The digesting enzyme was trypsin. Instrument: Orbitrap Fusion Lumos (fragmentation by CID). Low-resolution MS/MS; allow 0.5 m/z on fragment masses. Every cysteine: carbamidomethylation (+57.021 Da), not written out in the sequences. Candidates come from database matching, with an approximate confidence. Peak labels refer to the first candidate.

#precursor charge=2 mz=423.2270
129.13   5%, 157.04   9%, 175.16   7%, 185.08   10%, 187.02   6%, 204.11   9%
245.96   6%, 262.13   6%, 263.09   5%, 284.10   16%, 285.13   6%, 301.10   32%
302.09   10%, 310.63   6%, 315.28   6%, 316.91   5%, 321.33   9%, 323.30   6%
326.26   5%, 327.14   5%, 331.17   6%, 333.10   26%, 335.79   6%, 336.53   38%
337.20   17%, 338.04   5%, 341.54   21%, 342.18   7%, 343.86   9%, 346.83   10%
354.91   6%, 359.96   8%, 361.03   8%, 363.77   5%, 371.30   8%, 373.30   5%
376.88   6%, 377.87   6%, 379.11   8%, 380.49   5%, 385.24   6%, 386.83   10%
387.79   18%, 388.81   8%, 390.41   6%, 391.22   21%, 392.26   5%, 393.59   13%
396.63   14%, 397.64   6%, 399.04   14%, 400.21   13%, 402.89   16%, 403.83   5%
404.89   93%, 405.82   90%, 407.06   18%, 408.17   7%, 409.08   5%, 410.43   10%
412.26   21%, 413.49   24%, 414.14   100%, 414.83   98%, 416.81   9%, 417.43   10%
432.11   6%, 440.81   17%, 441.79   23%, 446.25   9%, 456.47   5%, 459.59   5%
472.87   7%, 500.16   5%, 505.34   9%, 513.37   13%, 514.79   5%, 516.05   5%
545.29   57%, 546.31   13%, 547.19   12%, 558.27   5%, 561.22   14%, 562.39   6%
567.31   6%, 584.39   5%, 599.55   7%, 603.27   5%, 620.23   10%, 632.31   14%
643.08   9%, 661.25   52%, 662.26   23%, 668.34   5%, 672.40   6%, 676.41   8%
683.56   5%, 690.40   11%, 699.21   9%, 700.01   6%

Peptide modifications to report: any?
No modifications to list.

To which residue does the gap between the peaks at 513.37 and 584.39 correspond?
The match is alanine (A): gap 71.02, residue mass 71.04.

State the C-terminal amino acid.
That is lysine (K).

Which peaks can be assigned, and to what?
ion	m/z
y_2 +DK	262.13
y_3 +A	333.10
y_4 +V	432.11
y_5 +E	561.22
b_4	513.37
b_5 +A	584.39
b_6 +D	699.21
b_5-NH3	567.31
y_5 M+1	562.39

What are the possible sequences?
QREVADK
Confidence in the match: 0.85
Alternative assignments: something else, probability 0.15

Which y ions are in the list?
y2, y3, y4 and y5.

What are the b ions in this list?
b4, b5 and b6.

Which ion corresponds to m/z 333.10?
The ion observed at m/z 333.10 is y_3. It represents the last 3 residues (ADK), charge 1+.

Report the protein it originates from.
Chromosome-associated kinesin KIF4A (KIF4A, O95239), residues 721 to 727.